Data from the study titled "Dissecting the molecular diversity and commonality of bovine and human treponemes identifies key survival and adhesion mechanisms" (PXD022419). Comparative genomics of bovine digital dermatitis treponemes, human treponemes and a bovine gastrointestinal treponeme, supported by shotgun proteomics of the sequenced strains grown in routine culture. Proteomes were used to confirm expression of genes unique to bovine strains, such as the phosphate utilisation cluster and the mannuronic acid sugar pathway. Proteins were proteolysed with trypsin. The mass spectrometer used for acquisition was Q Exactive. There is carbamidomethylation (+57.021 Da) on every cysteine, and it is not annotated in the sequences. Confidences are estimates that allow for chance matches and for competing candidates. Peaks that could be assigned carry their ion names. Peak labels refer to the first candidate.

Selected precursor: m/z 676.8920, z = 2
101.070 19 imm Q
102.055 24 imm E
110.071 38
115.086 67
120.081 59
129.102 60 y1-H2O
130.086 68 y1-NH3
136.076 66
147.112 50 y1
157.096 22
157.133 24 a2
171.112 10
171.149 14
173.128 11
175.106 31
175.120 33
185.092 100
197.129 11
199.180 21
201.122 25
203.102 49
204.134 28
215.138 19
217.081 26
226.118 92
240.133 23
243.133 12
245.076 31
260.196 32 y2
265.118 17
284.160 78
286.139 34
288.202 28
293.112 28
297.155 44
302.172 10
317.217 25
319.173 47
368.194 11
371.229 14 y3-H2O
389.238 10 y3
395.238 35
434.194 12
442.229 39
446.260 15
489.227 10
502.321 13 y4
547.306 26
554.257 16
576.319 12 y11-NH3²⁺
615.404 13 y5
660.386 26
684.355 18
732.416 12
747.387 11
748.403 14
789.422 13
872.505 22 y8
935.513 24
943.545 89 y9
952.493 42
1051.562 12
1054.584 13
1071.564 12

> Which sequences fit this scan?
IAPQAAADLLEIK - 0.99
Another precursor seems to contribute: TTVVYELTELGK, 2+, precursor 676.87. Ions: b2 at 203.10, y2 at 204.13, b3 at 302.17, y3 at 317.22, y4 at 446.26, y5 at 547.31, y6 at 660.39, y8 at 952.49, y9 at 1051.56